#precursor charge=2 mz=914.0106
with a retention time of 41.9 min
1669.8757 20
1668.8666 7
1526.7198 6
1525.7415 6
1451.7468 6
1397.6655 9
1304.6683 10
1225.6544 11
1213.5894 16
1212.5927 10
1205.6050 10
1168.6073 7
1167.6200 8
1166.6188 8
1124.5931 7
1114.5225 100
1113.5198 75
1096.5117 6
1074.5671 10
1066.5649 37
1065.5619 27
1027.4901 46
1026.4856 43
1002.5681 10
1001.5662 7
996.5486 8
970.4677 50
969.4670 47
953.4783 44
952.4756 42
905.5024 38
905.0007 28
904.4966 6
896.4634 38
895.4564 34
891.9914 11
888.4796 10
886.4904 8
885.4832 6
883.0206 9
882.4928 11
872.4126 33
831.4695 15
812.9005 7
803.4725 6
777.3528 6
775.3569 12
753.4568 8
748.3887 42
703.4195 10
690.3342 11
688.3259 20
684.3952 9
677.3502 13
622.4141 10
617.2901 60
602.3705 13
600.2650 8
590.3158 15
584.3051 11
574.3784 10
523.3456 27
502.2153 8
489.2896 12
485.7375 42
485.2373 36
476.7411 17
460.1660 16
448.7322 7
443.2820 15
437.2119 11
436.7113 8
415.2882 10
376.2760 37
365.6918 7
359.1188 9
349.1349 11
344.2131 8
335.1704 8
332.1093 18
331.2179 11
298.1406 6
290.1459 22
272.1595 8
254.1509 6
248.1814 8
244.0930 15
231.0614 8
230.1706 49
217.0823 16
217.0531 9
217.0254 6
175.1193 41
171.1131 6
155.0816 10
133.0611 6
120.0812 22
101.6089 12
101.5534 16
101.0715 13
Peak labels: {"y1 +K(tmt)": 376.2760, "y2 +F": 523.3456, "y3 +V": 622.4141, "y4 +M": 753.4568, "y5 +E": 882.4928, "y6 +N": 996.5486, "y7 +Q": 1124.5931, "y8 +T": 1225.6544, "b1 +(tmt)-T": 331.2179, "b3 +GT": 489.2896, "b4 +L": 602.3705, "b5 +T": 703.4195, "b6 +Q": 831.4695, "b8 +NE": 1074.5671, "b9 +M": 1205.6050, "b10 +V": 1304.6683, "b11 +F": 1451.7468, "a4": 574.3784, "parent-H2O(2+)": 905.0007, "parent-NH3(2+)": 905.5024, "immonium Q": 101.0715, "immonium F": 120.0812, "tag ion": 230.1706}
Candidate peptides:
  (tmt)-TGTLTQNEMVFK(tmt) (0.99)
Modified residues: a TMT 6/10/11-plex tag on the N-terminus and a TMT 6/10/11-plex tag on K12
Molecular formula: C75[13C]8H137N17[15N]2O24S
Calculated monoisotopic mass: 1826.0014 Da
Mass error: +2.9 ppm
Share of listed intensity explained: 21%
Probably mixed in: (tmt)-NVM(ox)SAFGLTDDQVSGPPSAPTEDR, 3+, precursor 912.77. Ions: y1 175.1193, y2 290.1459, b2 443.2820, b3 590.3158, y5 617.2901, b4 677.3502, y6 688.3259, b5 748.3887, y7 775.3569, y8 872.4126, b6 895.4564, b7 952.4756, y9 969.4670, y10 1026.4856, b8 1065.5619, y11 1113.5198, y12 1212.5927

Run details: Source organism: Rattus norvegicus. Conditions of this sample: material: adenohypophysis; multiplexed conditions: negative control and GnRH (gonadorelin) treated. Peptides were produced with trypsin as the protease. MS/MS on Q Exactive HF, fragmentation by HCD.